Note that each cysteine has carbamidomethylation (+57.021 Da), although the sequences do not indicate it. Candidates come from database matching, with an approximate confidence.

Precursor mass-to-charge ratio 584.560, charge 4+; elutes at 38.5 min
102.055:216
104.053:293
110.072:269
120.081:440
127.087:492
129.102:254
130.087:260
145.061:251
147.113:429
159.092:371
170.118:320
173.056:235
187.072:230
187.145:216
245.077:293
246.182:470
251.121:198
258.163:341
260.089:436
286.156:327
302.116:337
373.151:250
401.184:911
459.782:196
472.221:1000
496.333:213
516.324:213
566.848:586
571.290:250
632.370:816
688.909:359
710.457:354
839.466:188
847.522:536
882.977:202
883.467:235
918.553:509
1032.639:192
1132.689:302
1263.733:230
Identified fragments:
147.11,y1 +K
246.18,y2 +V
496.33,y4 +HI
710.46,y5 +K(hib)
847.52,y6 +H
918.55,y7 +A
459.78,y7^2
516.32,y8^2 +L
1132.69,y9 +T
566.85,y9^2
1263.73,y10 +M
632.37,y10^2
688.91,y11^2 +L
839.47,y14^2 +GDE
882.98,y15^2 +S
286.16,b2 +VW
401.18,b3 +D
472.22,b4 +A
571.29,b5 +V
129.10,y1-H2O
130.09,y1-NH3
258.16,a2
145.06,SG internal
173.06,GD internal
187.07,DA internal
245.08,DE internal
260.09,SGD internal
302.12,WD internal
373.15,WDA internal
102.06,imm. E
104.05,imm. M
110.07,imm. H
159.09,imm. W
Leading candidate: VWDAVSGDELMTLAHK(hib)HIVK
Certainty: fairly confident, 90%
Matched intensity: 85%; Organism: Mus musculus; Neutral mass: 2334.211 Da; Residues whose order the peaks leave open: V1-W2, G7-E9, H17-I18

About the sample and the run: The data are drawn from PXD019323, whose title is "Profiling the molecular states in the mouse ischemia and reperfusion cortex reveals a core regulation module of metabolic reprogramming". organism=Mus musculus. The study examines how lactate accumulating during the ischemia stage of ischemic stroke affects brain injury through protein lysine lactylation. Label-free proteome and lactylproteome profiling compared mouse ischemic cortex from sham mice, mice after 6 h ischemia, and mice after 1.5 h ischemia plus 24 h reperfusion, with three replicates per group. Digestion of the proteins employed trypsin. Data were collected with HCD fragmentation on Q Exactive Plus.